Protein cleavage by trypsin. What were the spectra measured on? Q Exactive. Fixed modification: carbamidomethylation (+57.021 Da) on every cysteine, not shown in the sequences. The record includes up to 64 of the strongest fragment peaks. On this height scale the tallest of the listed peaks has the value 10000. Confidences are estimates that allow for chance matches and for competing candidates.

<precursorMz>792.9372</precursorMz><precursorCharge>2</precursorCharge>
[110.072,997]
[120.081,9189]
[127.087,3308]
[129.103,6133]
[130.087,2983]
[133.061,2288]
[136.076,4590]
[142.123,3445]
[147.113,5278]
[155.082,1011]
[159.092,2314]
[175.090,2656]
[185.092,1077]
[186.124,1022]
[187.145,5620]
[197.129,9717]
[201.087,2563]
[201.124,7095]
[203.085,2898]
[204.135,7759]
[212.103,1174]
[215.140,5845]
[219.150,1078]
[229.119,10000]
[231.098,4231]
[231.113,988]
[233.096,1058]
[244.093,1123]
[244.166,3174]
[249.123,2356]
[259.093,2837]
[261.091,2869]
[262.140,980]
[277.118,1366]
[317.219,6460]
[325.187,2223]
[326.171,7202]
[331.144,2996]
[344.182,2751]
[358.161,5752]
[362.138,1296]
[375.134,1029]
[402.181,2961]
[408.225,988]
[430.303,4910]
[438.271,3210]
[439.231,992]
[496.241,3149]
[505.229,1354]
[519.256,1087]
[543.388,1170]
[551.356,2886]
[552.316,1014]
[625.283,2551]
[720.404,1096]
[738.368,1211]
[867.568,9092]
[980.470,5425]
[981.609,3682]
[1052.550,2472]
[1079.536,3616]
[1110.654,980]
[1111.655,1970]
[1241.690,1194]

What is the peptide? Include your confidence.
ITEMENPNLIILGK
Estimated confidence: near certain

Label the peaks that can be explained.
y1-H2O 129.103
y1-NH3 130.087
y1 147.113
y2-H2O 186.124
a2 187.145
b2-H2O 197.129
y2 204.135
b2 215.140
y3 317.219
int. PNL 325.187
b3-H2O 326.171
b3 344.182
int. TEM 362.138
int. MEN 375.134
y4 430.303
int. PNLI 438.271
int. NPNL 439.231
y5 543.388
int. PNLII 551.356
y8 867.568
y9 981.609
y10 1110.654
y11 1241.690
Likely interfering peptide: VEEFVNGALESFDK/2 at m/z 792.38, with b2 229.119, y2 262.140, b3 358.161, y4 496.241, b4 505.229, y5 625.283, y6 738.368, y9 980.470, y10 1079.536